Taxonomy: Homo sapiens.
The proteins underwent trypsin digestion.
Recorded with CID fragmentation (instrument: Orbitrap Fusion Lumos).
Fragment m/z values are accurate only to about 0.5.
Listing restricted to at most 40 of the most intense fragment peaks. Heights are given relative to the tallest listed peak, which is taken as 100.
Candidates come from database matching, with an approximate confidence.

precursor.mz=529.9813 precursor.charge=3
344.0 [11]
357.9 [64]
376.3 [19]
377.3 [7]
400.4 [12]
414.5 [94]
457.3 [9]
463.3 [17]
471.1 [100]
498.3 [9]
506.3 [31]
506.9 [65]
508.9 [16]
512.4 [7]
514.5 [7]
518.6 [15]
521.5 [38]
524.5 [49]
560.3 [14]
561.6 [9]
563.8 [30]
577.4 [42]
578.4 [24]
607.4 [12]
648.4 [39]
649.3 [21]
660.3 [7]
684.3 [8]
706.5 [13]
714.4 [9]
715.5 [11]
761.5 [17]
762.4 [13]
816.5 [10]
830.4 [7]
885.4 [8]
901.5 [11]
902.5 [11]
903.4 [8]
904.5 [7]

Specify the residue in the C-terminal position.
The residue is lysine (K).

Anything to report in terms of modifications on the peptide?
Yes. On the peptide: a TMT 6/10/11-plex tag on the N-terminus and a TMT 6/10/11-plex tag on K10.

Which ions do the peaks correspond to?
  357.9 b(4)^2
  376.3 y(1)
  414.5 b(5)^2
  463.3 y(2)
  471.1 b(6)^2
  506.3 y(7)^2 or b(7)^2
  560.3 y(3)-NH3 or b(3)-NH3
  563.8 b(8)^2
  577.4 y(3) or b(3)
  648.4 y(4)
  649.3 y(4)+i
  714.4 b(4)
  761.5 y(5)

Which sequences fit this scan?
1. (+229.16)-YSPHLLANSK(+229.16): 0.99